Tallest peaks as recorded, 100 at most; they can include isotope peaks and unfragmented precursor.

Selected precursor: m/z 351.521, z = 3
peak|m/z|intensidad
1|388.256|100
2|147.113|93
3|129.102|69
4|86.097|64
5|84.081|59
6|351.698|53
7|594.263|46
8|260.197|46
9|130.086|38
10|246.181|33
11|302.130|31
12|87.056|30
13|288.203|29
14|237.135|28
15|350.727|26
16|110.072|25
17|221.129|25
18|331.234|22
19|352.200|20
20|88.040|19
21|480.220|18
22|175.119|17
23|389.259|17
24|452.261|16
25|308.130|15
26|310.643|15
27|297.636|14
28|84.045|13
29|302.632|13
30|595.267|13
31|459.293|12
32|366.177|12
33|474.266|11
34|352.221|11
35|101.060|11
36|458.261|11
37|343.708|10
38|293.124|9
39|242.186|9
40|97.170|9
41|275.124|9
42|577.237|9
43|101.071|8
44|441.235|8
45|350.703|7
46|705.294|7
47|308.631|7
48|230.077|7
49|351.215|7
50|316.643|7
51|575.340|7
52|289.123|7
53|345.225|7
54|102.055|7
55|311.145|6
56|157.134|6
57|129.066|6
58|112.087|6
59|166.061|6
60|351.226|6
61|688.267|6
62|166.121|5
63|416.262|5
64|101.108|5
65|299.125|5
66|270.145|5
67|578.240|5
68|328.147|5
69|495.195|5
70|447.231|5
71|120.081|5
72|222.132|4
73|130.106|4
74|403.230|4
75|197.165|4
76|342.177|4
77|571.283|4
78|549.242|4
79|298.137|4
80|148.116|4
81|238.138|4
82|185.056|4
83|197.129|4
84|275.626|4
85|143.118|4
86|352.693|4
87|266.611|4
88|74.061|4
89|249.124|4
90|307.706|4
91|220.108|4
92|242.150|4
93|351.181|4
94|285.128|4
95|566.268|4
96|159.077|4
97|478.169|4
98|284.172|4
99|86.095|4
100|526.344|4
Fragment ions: 74.061 [y_1++] | 84.045 [immonium E-H2O] | 84.081 [immonium K-NH3] | 86.097 [immonium L/I] | 87.056 [immonium N] | 101.071 [int. AG-CO] | 101.108 [immonium K] | 102.055 [immonium E] | 110.072 [immonium H] | 129.066 [int. AG] | 129.102 [y_1-H2O] | 130.086 [y_1-NH3] | 130.106 [y_1-H2O isotope] | 147.113 [y_1] | 148.116 [y_1 isotope] | 166.121 [y_3++] | 237.135 [b_2] | 238.138 [b_2 isotope] | 242.150 [int. GAL] | 242.186 [y_2-H2O] | 260.197 [y_2] | 289.123 [b_5-NH3++] | 297.636 [b_5++] | 298.137 [b_5++ isotope] | 331.234 [y_3] | 366.177 [b_3] | 388.256 [y_4] | 389.259 [y_4 isotope] | 459.293 [y_5] | 480.220 [b_4] | 495.195 [int. HENN] | 566.268 [a_5] | 577.237 [b_5-NH3] | 578.240 [b_5-NH3 isotope] | 594.263 [b_5] | 595.267 [b_5 isotope] | 705.294 [b_7-NH3]
Possible sequences: {"VHENNAGALK": "near certain, 99%"}
Mods: none
Elemental formula: C44H73N15O15
Explained intensity: 58%
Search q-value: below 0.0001
Protein match: Exportin-2 (Cse1, Q9XZU1)
Residues: 200-209
Taxon: Drosophila melanogaster
Order taken from the database: V1-H2

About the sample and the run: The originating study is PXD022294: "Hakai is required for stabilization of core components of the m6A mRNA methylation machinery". The sample was prepared from Drosophila melanogaster. Conditions of this sample: strain: S2R+; material: cells; genotype: control knockdown (lacZ dsRNA). Digested with trypsin. Fragment spectra were generated by HCD and measured on Q Exactive Plus.